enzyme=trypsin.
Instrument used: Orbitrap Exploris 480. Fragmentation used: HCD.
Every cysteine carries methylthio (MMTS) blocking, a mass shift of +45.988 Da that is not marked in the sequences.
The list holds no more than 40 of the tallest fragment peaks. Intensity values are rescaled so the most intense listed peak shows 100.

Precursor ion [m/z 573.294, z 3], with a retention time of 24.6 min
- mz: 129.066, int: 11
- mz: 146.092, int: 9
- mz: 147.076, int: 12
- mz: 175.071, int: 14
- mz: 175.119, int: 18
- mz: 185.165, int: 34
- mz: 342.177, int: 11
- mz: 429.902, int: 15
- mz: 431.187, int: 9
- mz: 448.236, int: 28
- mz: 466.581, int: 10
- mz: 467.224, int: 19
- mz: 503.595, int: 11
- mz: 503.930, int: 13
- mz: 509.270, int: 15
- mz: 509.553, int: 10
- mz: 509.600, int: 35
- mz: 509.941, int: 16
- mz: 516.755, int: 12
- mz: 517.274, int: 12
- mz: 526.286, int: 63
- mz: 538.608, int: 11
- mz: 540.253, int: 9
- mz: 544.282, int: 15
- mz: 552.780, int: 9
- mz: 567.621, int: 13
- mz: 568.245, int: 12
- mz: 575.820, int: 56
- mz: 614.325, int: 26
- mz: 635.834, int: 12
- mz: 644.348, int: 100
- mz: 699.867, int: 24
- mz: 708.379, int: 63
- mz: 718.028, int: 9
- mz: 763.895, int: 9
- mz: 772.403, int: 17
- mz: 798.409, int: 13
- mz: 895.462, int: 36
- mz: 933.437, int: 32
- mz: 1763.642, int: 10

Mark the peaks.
{"147.076": "a2", "175.071": "b2", "175.119": "y1", "342.177": "y3-NH3", "431.187": "b4", "448.236": "y9²⁺", "517.274": "y5", "526.286": "y10²⁺", "540.253": "a5", "544.282": "y15³⁺", "552.780": "b10²⁺", "567.621": "precursor-NH3³⁺", "568.245": "b5", "575.820": "y11²⁺", "614.325": "y6", "635.834": "y12-NH3²⁺", "644.348": "y12²⁺", "699.867": "y13-NH3²⁺", "708.379": "y13²⁺", "763.895": "y14-NH3²⁺", "772.403": "y14²⁺", "798.409": "y8", "895.462": "y9"}

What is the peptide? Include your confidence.
* SSQQHVRPPSPSAPSR [99%]